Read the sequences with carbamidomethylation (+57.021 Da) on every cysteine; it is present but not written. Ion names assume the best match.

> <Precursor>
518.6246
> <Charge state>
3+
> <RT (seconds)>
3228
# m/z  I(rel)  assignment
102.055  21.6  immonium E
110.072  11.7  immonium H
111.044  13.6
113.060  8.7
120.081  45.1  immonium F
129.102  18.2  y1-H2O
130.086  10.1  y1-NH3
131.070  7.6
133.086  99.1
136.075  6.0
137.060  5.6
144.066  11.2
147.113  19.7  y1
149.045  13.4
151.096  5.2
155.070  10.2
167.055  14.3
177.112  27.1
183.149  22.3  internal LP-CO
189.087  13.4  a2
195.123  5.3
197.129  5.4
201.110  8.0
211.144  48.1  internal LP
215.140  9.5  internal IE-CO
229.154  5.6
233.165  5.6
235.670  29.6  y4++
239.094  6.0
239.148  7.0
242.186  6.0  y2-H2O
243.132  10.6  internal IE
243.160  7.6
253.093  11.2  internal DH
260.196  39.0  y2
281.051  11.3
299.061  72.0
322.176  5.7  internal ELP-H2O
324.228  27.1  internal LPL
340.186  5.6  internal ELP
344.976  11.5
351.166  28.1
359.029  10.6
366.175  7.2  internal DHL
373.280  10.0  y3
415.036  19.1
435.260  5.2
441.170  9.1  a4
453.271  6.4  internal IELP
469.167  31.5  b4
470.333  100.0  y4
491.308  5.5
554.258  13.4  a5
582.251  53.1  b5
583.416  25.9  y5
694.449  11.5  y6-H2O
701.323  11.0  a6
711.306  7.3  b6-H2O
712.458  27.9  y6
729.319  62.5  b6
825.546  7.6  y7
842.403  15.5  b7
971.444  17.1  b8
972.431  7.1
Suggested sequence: DTDHLFIELPLLK
Confidence: very high
Modified residues: none | Calculated mass: 1552.8501 Da | Bond coverage: 9 of 12 | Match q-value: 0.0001 | Observed mass: 1552.852 Da | Order taken from the database: D1-H4

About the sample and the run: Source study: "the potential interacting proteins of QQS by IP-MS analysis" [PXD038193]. Sample source (organism): Arabidopsis thaliana. Anthers at flower stages 12-15 were collected; proteins were immunoprecipitated via the FLAG or GFP tag and analysed by LC-MS/MS on an LTQ instrument. Experimental condition: material: anthers; time: flower stage 12-15; genotype: QQS overexpression (35S:QQS-Flag); extract: anti-FLAG immunoprecipitation. Protease used: trypsin. The fragmentation method was HCD, and the measurements were made on LTQ.